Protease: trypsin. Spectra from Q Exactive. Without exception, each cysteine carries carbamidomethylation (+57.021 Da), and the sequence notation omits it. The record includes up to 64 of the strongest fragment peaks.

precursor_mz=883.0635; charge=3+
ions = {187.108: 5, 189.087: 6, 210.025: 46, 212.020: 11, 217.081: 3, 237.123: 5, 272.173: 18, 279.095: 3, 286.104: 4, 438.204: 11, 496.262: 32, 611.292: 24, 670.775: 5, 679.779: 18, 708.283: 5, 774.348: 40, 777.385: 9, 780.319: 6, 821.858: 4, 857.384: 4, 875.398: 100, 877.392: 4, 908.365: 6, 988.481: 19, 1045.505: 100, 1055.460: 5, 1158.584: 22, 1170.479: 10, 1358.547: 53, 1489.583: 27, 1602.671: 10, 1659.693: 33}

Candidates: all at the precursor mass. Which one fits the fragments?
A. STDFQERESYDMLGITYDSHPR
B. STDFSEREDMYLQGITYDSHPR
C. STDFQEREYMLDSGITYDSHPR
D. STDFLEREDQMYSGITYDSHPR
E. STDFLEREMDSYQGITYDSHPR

A fits best. A count of matched b and y ions gives 16 for A, 11 for B, 12 for C, 11 for D and 11 for E.

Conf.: secure
Ion assignments:
m/z 1045.51: y(9)
m/z 875.40: y(7)
m/z 1358.55: b(11)
m/z 774.35: y(6)
m/z 1659.69: b(14)
m/z 496.26: y(4)
m/z 1489.58: b(12)
m/z 611.29: y(5)
m/z 1158.58: y(10)
m/z 988.48: y(8)
m/z 679.78: b(11)(2+)
m/z 272.17: y(2)
m/z 438.20: y(7)(2+)
m/z 1602.67: b(13)
m/z 189.09: b(2)
m/z 708.28: b(6)
m/z 670.78: b(11)-H2O(2+)
m/z 877.39: prec-NH3(3+)
m/z 286.10: b(3)-H2O
m/z 857.38: y(7)-H2O
m/z 217.08: internal-TD
m/z 279.10: internal-YD